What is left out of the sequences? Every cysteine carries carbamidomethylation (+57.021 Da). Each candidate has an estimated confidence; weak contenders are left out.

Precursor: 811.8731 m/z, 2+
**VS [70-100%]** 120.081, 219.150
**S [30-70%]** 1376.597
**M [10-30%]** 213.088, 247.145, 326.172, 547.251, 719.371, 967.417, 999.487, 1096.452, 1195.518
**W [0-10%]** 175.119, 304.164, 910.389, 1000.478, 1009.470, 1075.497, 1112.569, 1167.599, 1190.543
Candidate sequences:
1. FVGEDGQTIEHEVY, fairly confident
Modifications: none
Chemical formula: C72H103N17O26
Share of listed intensity explained: 69%
Backbone bonds with an ion: 5 of 13
Cleavage: one end was not made by the enzyme
Residues whose order the peaks leave open: F1-V2, G6-E10, H11-Y14
Fragment assignments: 219.150 -> a2; 120.081 -> F immonium; 1376.597 -> y12; 247.145 -> b2; 1195.518 -> b11-H2O; 547.251 -> y4; 1075.497 -> y9; 1000.478 -> y8-H2O; 1190.543 -> y10; 304.164 -> b3

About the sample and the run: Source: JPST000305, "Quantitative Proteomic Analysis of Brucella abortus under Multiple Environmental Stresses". In terms of species, the sample is from Brucella abortus. Sample conditions: strain: 104-M; material: cells. Digested with trypsin. Acquired on Q Exactive.